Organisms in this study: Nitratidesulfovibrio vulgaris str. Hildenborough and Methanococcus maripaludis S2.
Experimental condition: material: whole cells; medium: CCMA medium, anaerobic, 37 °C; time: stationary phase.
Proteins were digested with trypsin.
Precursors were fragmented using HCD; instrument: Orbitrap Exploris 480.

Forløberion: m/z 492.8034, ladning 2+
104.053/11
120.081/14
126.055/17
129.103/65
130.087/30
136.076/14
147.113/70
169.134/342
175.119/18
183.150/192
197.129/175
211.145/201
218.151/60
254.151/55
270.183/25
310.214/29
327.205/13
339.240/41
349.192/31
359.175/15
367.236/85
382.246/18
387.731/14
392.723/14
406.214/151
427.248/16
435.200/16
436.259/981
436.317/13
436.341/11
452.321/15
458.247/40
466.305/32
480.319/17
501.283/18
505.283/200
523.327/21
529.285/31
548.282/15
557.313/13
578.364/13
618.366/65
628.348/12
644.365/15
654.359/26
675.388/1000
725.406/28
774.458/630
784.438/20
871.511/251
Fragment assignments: y(1) +K 147.11, y(2) +A 218.15, y(3) +M 349.19, y(4) +G 406.21, y(5) +V 505.28, y(6) +I 618.37, y(7) +G 675.39, y(8) +V 774.46, y(8)++ 387.73, y(9) +P 871.51, y(9)++ 436.26, b(2) +LP 211.15, b(3) +V 310.21, b(4) +G 367.24, b(5) +I 480.32, y(1)-H2O 129.10, y(1)-NH3 130.09, a(2) 183.15, a(4) 339.24, internal-PV-CO 169.13, internal-PV 197.13, internal-PVG 254.15, internal-VGI 270.18, internal-GIVG 327.21, internal-VGMA 359.18, internal-PVGIV 466.31, internal-PVGIVG 523.33, Imm-M 104.05
Hits:
  LPVGIVGMAK [99%]
Elemental formula: C45H81N11O11S
Monoisotopic mass: 983.5838 Da
Precursor mass error: +8.6 ppm
Intensity explained: 92%
Order taken from the database: none